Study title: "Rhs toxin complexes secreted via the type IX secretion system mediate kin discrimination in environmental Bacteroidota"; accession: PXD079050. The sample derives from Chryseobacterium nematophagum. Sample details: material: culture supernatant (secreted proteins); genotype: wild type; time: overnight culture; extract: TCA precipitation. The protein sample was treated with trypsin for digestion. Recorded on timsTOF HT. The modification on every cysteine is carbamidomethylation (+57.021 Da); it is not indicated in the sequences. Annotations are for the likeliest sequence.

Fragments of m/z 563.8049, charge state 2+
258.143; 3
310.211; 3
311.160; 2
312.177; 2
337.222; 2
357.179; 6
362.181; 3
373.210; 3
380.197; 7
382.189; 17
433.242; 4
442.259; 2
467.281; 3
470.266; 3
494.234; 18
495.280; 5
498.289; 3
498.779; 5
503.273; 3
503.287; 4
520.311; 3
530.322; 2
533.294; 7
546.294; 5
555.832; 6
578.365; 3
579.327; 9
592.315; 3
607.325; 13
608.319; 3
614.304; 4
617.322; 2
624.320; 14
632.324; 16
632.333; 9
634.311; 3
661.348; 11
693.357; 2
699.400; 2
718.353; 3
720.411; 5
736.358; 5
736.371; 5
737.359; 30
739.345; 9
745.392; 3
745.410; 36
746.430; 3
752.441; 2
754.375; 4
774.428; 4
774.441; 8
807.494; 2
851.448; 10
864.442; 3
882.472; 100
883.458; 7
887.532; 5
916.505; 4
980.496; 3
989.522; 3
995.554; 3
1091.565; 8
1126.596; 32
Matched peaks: 503.287 is y(4) | 632.324 is y(5) +E | 745.410 is y(6) +I | 373.210 is y(6)^2 | 882.472 is y(7) +H | 995.554 is y(8) +I | 498.289 is y(8)^2 | 382.189 is b(3) +MIH | 495.280 is b(4) +I | 624.320 is b(5) +E | 851.448 is b(7) +NI | 980.496 is b(8) +E | 258.143 is y(2)-H2O | 614.304 is y(5)-H2O | 864.442 is y(7)-H2O | 467.281 is a(4) | 1126.596 is p | 357.179 is int. IEN | 380.197 is int. HIE | 470.266 is int. IENI | 494.234 is int. HIEN
Sequence: MIHIENIEK
Reliability: 99%
Modifications: none; Chemical formula: C49H83N13O15S; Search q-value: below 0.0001; Observed mass: 1125.595 Da; Order taken from the database: N6-I7